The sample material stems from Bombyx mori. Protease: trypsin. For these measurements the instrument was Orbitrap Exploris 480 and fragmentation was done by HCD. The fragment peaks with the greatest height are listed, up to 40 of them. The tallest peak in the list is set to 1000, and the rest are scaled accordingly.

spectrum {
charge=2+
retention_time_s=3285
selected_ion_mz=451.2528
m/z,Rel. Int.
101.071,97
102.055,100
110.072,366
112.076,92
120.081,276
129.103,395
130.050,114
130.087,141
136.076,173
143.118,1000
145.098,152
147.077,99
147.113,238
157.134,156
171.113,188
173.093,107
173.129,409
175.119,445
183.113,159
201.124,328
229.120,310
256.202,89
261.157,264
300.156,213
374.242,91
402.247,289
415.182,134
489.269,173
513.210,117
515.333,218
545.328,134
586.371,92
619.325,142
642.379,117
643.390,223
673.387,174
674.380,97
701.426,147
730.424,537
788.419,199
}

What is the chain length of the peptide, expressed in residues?
Residue count: 8.

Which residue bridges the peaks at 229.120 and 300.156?
The match is alanine (A): gap 71.036, residue mass 71.037.

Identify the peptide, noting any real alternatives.
LDAIDINK (prob. 0.99)

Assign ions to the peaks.
y1-H2O	129.103
y1-NH3	130.087
y1	147.113
a2	201.124
b2	229.120
y2	261.157
b3	300.156
y3	374.242
internal-DAID	415.182
y4	489.269
y6	673.387
y7	788.419

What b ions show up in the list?
b2 and b3.

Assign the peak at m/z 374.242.
The ion y3 gives the peak at m/z 374.242; it corresponds to the last 3 residues (INK), charge 1+.

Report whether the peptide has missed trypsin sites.
There are none.

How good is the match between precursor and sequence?
The theoretical m/z is 451.2531, which gives an error of -0.7 ppm.